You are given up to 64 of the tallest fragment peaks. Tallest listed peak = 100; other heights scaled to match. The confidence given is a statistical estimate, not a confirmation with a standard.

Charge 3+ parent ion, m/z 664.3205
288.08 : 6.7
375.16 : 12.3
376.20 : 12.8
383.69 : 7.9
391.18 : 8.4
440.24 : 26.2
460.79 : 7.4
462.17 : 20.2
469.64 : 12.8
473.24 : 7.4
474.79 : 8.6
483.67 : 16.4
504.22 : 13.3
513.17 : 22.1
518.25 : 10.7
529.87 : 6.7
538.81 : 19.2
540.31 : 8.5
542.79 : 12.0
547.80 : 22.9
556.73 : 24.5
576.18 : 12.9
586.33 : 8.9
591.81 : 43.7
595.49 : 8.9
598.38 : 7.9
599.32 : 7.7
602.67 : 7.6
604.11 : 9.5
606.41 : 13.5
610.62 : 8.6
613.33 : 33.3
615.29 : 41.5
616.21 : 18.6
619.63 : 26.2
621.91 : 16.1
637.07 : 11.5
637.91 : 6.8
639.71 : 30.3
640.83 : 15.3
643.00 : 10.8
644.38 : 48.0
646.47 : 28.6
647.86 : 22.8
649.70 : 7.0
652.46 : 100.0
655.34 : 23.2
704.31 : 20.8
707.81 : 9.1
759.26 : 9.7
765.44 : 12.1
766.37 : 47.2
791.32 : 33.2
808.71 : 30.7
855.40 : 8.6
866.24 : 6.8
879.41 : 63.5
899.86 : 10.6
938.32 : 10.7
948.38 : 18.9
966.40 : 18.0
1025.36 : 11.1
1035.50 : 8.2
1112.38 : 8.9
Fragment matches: 288.08 -> y2, 375.16 -> y3, 462.17 -> y4, 576.18 -> y5, 704.31 -> y7, 791.32 -> y8, 938.32 -> y9, 469.64 -> y9^2, 1025.36 -> y10, 513.17 -> y10^2, 1112.38 -> y11, 556.73 -> y11^2, 613.33 -> y12^2, 766.37 -> b5, 383.69 -> b5^2, 879.41 -> b6, 966.40 -> b7, 644.38 -> b10^2, 765.44 -> b13^2, 808.71 -> b14^2, 615.29 -> y6-18, 460.79 -> y9-18^2, 547.80 -> y11-18^2, 540.31 -> b4-98, 948.38 -> b7-18, 518.25 -> b8-18^2, 591.81 -> b9-18^2, 595.49 -> b10-98^2, 899.86 -> b16-18^2
Matches:
1. [+229.1629]-AGS[+79.9663]LQLSSM[+15.9949]SAGNSSLR	99%
Modified residues: a TMT 6/10/11-plex tag on the N-terminus, phosphorylation on S3 and oxidation on M9
Formula: C74[13C]4H137N23[15N]O32PS
Precursor mass error: +0.2 ppm
Matched intensity: 53%
Protein match: Cordon-bleu protein-like 1 (COBLL1, Q53SF7)
Residues: 342-358
Residues the ladder does not order: A1-Q5, A11-G12, L16-R17

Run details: Sampled organism(s): Homo sapiens. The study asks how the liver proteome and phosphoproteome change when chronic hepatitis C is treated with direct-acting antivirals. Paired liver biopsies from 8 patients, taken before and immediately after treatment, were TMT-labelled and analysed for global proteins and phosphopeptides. Recorded on Orbitrap Fusion. Fragment m/z values are accurate only to about 0.5.